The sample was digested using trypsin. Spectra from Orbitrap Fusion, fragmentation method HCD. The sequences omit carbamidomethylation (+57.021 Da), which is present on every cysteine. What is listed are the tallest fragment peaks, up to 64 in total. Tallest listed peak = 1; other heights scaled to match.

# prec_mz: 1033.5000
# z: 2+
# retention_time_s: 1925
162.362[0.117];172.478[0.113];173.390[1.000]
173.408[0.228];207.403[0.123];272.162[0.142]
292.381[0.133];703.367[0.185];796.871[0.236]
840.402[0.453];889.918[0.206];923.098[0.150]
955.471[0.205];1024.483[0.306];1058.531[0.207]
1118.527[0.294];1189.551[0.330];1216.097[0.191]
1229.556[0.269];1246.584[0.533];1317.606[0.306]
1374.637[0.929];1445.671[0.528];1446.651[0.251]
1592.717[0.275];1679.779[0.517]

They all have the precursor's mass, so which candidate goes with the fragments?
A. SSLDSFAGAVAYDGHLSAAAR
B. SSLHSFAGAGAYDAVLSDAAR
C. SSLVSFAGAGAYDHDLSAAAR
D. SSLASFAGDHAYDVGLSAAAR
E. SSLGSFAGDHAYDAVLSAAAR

C, that is, SSLVSFAGAGAYDHDLSAAAR. b and y ions with a match: 1 for A, 1 for B, 13 for C, 1 for D and 1 for E.

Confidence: 99%
Identified fragments:
y(7)+ 703.367
y(9)+ +DH 955.471
y(10)+ +Y 1118.527
y(11)+ +A 1189.551
y(12)+ +G 1246.584
y(13)+ +A 1317.606
y(14)+ +G 1374.637
y(15)+ +A 1445.671
y(16)+ +F 1592.717
y(16)++ 796.871
y(17)+ +S 1679.779
y(17)++ 840.402
y(18)++ +V 889.918
y(12)-NH3+ 1229.556
precursor-H2O++ 1024.483
int(LSA) 272.162